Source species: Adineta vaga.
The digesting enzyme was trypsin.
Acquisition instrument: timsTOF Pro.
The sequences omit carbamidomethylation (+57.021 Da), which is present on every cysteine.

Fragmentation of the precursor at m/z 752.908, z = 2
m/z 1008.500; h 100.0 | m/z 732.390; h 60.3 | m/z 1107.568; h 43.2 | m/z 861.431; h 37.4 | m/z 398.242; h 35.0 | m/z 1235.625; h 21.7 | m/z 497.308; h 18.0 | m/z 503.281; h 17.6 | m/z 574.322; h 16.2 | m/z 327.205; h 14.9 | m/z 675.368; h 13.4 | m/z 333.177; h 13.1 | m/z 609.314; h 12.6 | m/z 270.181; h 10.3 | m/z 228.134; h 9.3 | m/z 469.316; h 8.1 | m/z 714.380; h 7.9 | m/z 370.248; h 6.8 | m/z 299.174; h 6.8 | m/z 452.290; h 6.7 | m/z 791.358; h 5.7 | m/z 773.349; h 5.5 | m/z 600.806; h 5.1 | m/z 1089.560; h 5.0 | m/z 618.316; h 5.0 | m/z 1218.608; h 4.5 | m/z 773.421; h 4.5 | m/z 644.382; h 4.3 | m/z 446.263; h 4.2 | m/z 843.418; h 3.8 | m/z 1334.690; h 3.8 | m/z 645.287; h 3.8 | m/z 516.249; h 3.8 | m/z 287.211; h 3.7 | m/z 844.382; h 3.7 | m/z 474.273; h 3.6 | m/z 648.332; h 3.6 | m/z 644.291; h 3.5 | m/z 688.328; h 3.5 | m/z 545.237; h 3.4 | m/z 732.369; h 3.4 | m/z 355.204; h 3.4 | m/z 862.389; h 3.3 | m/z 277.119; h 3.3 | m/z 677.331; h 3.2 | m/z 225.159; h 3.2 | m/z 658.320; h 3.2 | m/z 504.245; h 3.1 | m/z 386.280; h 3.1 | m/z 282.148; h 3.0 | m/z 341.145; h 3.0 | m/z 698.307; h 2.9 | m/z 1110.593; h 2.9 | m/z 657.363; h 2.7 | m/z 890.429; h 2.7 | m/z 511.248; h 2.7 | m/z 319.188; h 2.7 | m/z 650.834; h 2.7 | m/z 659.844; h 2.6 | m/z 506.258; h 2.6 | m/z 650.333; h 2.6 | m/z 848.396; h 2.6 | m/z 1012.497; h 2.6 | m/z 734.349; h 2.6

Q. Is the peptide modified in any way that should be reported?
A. Nope.

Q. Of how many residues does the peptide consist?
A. Peptide length = 15 residues.

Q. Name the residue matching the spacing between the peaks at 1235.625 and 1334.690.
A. Between the peaks lies a gap of 99.065, matching valine (V), for which the residue mass is 99.068.

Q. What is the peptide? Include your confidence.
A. AVVQVFEGTAGIDAK
Assignment confidence: confident
Could also be: none close

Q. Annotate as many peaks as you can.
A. {"internal VQ": 228.134, "b3": 270.181, "internal FE": 277.119, "internal VVQ": 327.205, "y3": 333.177, "b4": 398.242, "y4": 446.263, "a5": 469.316, "internal VQVF": 474.273, "b5": 497.308, "y5": 503.281, "internal QVFE": 504.245, "y6": 574.322, "y12-H2O++": 609.314, "y12++": 618.316, "b6": 644.382, "y7-H2O": 657.363, "y7": 675.368, "y8-H2O": 714.380, "y8": 732.390, "b7": 773.421, "y9-H2O": 843.418, "y9": 861.431, "y10": 1008.500, "y11-H2O": 1089.560, "y11": 1107.568, "y12-NH3": 1218.608, "y12": 1235.625, "y13": 1334.690}

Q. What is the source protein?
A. Vacuolar proton pump subunit B (EDS130_LOCUS17634, A0A814KS23, Adineta ricciae), residues 111 to 125 (not unique: other genes encoding it, 14).

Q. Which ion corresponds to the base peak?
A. The peak at m/z 1008.500 comes from y10, that is, the last 10 residues (FEGTAGIDAK), charge 1+.